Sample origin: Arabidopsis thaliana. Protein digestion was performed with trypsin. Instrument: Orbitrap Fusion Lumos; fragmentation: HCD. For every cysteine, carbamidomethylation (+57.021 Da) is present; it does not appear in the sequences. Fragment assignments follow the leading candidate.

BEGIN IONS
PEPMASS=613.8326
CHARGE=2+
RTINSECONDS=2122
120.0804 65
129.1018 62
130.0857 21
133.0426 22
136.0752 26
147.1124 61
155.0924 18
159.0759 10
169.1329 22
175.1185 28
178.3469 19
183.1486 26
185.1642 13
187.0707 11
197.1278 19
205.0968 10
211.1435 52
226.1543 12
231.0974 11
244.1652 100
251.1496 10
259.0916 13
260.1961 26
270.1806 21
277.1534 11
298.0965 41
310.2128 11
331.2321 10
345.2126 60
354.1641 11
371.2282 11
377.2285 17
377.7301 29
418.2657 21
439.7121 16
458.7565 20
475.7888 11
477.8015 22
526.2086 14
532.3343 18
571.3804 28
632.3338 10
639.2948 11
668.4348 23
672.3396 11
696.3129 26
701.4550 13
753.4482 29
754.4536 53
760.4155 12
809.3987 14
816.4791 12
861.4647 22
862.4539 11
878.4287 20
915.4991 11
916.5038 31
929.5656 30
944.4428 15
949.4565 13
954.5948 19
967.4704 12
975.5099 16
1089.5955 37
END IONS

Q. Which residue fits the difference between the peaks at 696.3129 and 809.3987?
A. The match is leucine or isoleucine (L/I): gap 113.0858, residue mass 113.0841.

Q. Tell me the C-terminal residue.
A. Lysine [K].

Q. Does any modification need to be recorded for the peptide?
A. Modifications to report: none.

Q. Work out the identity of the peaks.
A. 147.1124 [y1], 260.1961 [y2], 331.2321 [y3], 418.2657 [y4], 701.4550 [y7], 816.4791 [y8], 929.5656 [y9], 1089.5955 [y10], 298.0965 [b2], 526.2086 [b4], 639.2948 [b5], 696.3129 [b6], 809.3987 [b7], 967.4704 [b9], 129.1018 [y1-H2O], 130.0857 [y1-NH3], 878.4287 [b8-H2O], 439.7121 [b8-H2O^2], 949.4565 [b9-H2O], 371.2282 [int LGIS], 133.0426 [C(cam) immonium]

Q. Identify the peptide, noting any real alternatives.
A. HCLDLGISALK
Probability: 0.99

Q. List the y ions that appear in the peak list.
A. y1, y2, y3, y4, y7, y8, y9 and y10.